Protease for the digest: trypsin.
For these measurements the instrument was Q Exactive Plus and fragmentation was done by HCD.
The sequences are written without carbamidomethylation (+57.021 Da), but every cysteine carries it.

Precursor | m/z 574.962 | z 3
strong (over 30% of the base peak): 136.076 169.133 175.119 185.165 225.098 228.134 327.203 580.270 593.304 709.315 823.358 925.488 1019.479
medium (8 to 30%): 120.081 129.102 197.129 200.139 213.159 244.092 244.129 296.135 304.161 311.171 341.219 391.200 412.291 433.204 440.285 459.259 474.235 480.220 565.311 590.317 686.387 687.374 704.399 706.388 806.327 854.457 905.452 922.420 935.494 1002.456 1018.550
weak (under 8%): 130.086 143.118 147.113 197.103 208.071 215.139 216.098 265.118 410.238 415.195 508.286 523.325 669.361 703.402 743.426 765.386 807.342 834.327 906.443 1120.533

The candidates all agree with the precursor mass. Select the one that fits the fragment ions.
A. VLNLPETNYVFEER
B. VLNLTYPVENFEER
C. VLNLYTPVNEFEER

(C)
Matched b and y ion counts: 7 for A, 11 for B and 13 for C.

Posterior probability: 0.99
Annotated peaks: 175.119 = y1, 304.161 = y2, 433.204 = y3, 580.270 = y4, 709.315 = y5, 823.358 = y6, 922.420 = y7, 1019.479 = y8, 1120.533 = y9, 213.159 = b2, 327.203 = b3, 440.285 = b4, 704.399 = b6, 415.195 = y3-H2O, 806.327 = y6-NH3, 1002.456 = y8-NH3, 686.387 = b6-H2O, 687.374 = b6-NH3, 185.165 = a2, 412.291 = a4, 169.133 = PV-CO internal, 197.129 = PV internal, 200.139 = LN-CO internal, 216.098 = NE-CO internal, 228.134 = LN internal, 244.092 = NE internal, 265.118 = YT internal, 311.171 = PVN internal, 341.219 = LNL internal, 391.200 = NLY internal, 120.081 = immonium F, 136.076 = immonium Y